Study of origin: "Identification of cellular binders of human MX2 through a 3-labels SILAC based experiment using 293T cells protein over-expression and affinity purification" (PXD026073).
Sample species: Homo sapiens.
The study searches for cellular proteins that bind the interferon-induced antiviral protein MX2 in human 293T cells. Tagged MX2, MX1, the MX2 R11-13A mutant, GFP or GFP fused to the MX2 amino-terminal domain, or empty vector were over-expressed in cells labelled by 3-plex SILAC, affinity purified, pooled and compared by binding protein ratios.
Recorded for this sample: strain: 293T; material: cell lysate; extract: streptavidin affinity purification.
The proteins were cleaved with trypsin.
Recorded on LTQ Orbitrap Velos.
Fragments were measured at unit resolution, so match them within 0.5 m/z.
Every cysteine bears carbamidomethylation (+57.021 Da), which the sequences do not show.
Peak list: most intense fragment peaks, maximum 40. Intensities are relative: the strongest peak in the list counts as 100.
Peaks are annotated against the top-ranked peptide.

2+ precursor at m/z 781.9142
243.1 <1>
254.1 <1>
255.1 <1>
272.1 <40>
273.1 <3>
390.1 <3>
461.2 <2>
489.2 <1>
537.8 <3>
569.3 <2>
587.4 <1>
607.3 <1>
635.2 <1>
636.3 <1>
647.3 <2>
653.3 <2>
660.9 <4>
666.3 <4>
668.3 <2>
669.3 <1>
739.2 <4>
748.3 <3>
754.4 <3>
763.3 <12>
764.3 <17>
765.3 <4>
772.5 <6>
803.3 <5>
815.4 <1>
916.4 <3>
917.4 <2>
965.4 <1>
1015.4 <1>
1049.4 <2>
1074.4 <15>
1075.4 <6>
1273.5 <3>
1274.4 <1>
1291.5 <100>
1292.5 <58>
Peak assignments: 272.1 -> y2 +PR | 647.3 -> y5 +PYD | 748.3 -> y6 +T | 1074.4 -> y9 +PTK | 537.8 -> y9++ | 660.9 -> y11++ +FV | 243.1 -> b2 +IE | 390.1 -> b3 +F | 489.2 -> b4 +V | 815.4 -> b7 +PTK | 916.4 -> b8 +T | 1291.5 -> b11 +PYD | 254.1 -> y2-H2O | 1273.5 -> b11-H2O | 917.4 -> b8 isotope | 1075.4 -> y9 isotope | 1292.5 -> b11 isotope
Call: IEFVPTKTPYDPR
Certainty: 0.99
PTMs: none | Molecular formula: C73H111N17O21 | Calculated mass: 1561.8140 Da | Mass error: -0.1 ppm | Matched intensity: 76% | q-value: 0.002 | Protein match: Acetyl-CoA carboxylase 1 (ACACA, Q13085) | Location: 1923-1935 | Species: Homo sapiens | Order not shown by the fragments: I1-E2, P5-K7, P9-D11, P12-R13